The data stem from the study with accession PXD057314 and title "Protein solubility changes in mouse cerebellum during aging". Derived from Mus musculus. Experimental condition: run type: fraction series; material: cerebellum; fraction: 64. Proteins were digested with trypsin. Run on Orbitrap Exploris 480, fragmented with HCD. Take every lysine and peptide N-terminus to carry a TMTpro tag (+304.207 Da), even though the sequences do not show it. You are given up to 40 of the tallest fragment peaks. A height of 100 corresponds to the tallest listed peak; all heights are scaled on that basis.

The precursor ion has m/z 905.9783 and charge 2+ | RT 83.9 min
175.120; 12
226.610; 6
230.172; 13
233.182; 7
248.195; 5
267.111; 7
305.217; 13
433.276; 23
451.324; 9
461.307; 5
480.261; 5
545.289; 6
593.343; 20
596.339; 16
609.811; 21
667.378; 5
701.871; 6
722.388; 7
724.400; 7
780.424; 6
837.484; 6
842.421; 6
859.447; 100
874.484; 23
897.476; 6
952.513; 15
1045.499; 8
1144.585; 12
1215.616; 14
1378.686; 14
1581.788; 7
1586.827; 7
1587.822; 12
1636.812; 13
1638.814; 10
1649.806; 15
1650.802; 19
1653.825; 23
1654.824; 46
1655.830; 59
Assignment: QYAGLDHELAFSR - 0.99
PTMs: only the fixed ones
Molecular formula: C75[13C]7H124N20[15N]2O24
Monoisotopic mass: 1809.9334 Da
Precursor mass error: +4.8 ppm
Explained intensity: 51%
Backbone bonds with an ion: 11 of 12
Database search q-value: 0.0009
Protein match: Sigma non-opioid intracellular receptor 1 (Sigmar1, O55242)
Position in protein: 48-60
Order not shown by the fragments: F11-S12
Fragment matches:
175.12  y1
267.11  internal-HE
305.22  cleaved tag
433.28  b1
480.26  y4
545.29  b7^2
593.34  y5
596.34  b2
609.81  b8^2
667.38  b3
701.87  b10^2
722.39  y6
724.40  b4
837.48  b5
842.42  y7-NH3
859.45  y7
952.51  b6
1144.59  y10
1215.62  y11
1378.69  y12